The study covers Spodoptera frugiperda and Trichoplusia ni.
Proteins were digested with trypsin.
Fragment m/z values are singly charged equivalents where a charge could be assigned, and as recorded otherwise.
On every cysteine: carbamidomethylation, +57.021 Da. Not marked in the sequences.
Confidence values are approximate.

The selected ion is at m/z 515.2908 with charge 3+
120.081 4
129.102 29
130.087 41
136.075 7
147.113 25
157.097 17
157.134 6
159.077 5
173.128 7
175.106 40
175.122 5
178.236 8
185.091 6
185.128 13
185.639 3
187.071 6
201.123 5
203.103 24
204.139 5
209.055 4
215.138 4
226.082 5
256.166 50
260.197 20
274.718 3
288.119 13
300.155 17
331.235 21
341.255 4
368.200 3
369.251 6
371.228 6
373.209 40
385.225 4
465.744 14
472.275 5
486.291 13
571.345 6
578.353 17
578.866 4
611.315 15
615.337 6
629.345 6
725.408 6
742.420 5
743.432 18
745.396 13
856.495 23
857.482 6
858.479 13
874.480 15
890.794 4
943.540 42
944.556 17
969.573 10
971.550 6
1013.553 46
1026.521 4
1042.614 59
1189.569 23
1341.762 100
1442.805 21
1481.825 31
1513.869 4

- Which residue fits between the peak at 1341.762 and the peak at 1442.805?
  For a gap of 101.043, the match is threonine (T), with residue mass 101.048.

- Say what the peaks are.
  147.113 is y1 +K, 373.209 is y3 +PE, 486.291 is y4 +I, 615.337 is y5 +E, 743.432 is y6 +K, 943.540 is y8 +SI, 472.275 is y8(2+), 1042.614 is y9 +V, 578.353 is y10(2+) +I, 1341.762 is y12 +GE, 1442.805 is y13 +T, 203.103 is b2 +TT, 129.102 is y1-H2O, 130.087 is y1-NH3, 725.408 is y6-H2O, 185.091 is b2-H2O, 175.106 is a2, 159.077 is internal TG, 173.128 is internal SI-CO, 187.071 is internal GE, 201.123 is internal SI, 288.119 is internal TGE, 300.155 is internal GEI, 371.228 is internal IKE

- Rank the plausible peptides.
  - TTGEIVSIKEIPEK	almost certain, 99%

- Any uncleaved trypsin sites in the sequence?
  The number of missed sites is 1: after K9.

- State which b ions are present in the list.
  b2.